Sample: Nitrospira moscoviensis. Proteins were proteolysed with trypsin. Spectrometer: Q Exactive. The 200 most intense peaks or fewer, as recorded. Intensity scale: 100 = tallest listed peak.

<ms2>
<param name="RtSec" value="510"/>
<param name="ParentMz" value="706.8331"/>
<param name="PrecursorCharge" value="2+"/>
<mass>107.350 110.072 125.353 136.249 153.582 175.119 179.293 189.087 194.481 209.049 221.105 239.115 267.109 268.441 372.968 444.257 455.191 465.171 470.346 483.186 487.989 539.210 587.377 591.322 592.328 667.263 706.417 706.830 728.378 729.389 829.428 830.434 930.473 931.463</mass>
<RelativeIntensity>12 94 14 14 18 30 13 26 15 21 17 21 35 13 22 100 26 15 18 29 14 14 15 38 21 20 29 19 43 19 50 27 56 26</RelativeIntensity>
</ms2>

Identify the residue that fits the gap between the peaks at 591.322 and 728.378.
The residue matching the gap of 137.056 is histidine (H), residue mass 137.059.

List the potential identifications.
SEEHTTHFPATR, probability 99%

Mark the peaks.
- 110.072: imm H
- 175.119: y1+
- 189.087: a2+
- 239.115: int(HT)
- 267.109: int(EH)
- 444.257: y4+
- 465.171: b4-H2O+
- 483.186: b4+
- 591.322: y5+
- 592.328: y5+ isotope
- 667.263: b6-H2O+
- 706.830: parent++
- 728.378: y6+
- 829.428: y7+
- 830.434: y7+ isotope
- 930.473: y8+

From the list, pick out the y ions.
y1, y4, y5, y6, y7 and y8.

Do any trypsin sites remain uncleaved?
Missed sites: 0.